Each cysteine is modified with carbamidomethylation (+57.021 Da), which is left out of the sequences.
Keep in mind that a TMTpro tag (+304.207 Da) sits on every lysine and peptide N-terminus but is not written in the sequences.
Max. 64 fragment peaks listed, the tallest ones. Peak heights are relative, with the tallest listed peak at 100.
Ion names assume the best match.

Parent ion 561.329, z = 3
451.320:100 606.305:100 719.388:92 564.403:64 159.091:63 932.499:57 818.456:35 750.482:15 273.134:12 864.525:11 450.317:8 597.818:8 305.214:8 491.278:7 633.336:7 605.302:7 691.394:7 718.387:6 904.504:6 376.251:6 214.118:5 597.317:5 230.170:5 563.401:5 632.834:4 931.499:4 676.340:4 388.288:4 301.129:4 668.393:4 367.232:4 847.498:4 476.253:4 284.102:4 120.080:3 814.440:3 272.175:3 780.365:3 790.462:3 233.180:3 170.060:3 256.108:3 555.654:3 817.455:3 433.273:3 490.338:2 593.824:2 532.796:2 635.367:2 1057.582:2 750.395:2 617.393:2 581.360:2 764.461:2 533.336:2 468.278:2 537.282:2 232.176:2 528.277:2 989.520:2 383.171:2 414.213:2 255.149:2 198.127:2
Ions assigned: y1 +K = 451.320, y2 +L = 564.403, y3 +W = 750.482, y4 +N = 864.525, b1 +A = 376.251, b2 +D = 491.278, b3 +D = 606.305, b4 +I = 719.388, b5 +V = 818.456, b6 +N = 932.499, y3-NH3^2+ = 367.232, y4-NH3 = 847.498, a4 = 691.394, a5 = 790.462, a6 = 904.504, parent-NH3^3+ = 555.654, VN internal = 214.118, NW-CO internal = 273.134, NW internal = 301.129, NWL internal = 414.213, immonium W = 159.091, tag ion = 305.214
Peptide: ADDIVNWLK
Match probability: 99%
Explained intensity: 81%; Bonds covered: 8 of 8; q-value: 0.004; Protein match: Protein disulfide-isomerase (P4HB, P07237); Species: Homo sapiens; Stretches of unproven order: none

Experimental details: Taxon: Homo sapiens. The study tests whether the multi-kinase inhibitor Regorafenib acts through DHODH inhibition in neuroblastoma. Proteomes of SK-N-BE(2)C cells treated with Regorafenib or DMSO were compared with DHODH shRNA knockdown and LacZ control cells, three biological replicates each. All samples were multiplexed in one TMTpro 18-plex set and fractionated. Experimental condition: strain: SK-N-BE(2)C; material: cells; medium: DMEM with 10% fetal bovine serum; mixed conditions: Regorafenib vs DMSO vehicle, DHODH shRNA knockdown vs LacZ control; fraction: fraction 7. Enzyme used for proteolysis: trypsin. Recorded with HCD fragmentation (instrument: Orbitrap Fusion Lumos).